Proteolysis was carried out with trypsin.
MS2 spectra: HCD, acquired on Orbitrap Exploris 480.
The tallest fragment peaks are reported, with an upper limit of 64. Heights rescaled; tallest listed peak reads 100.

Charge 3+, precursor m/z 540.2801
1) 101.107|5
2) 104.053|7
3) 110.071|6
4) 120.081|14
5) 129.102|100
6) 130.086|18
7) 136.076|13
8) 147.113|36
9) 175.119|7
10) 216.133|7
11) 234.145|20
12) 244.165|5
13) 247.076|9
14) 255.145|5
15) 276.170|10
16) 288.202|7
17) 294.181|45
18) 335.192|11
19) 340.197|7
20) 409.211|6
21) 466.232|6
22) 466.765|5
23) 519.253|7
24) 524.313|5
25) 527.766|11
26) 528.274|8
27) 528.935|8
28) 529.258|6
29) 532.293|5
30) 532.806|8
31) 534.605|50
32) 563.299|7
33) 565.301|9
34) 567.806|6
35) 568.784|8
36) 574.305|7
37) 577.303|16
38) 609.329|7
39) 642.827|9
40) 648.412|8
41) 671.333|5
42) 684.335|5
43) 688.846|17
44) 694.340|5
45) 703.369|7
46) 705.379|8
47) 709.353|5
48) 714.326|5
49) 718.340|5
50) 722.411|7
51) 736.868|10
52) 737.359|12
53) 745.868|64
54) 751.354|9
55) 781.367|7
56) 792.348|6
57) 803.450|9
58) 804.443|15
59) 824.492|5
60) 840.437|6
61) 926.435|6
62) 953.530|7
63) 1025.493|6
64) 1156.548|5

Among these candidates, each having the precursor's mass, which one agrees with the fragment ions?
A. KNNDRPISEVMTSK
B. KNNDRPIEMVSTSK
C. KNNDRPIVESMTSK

KNNDRPISEVMTSK, listed as A.

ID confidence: 0.99
Labelled peaks:
* 101.107 = a1
* 104.053 = imm(M)
* 129.102 = y1-18
* 130.086 = y1-17
* 147.113 = y1
* 216.133 = y2-18
* 234.145 = y2
* 335.192 = y3
* 466.232 = y4
* 519.253 = b9-17^2
* 527.766 = b9^2
* 534.605 = precursor-17^3
* 565.301 = y5
* 568.784 = b10-17^2
* 574.305 = y10^2
* 577.303 = b10^2
* 642.827 = b11^2
* 684.335 = b12-18^2
* 688.846 = y12^2
* 694.340 = y6
* 736.868 = b13^2
* 737.359 = y13-17^2
* 745.868 = y13^2
* 781.367 = y7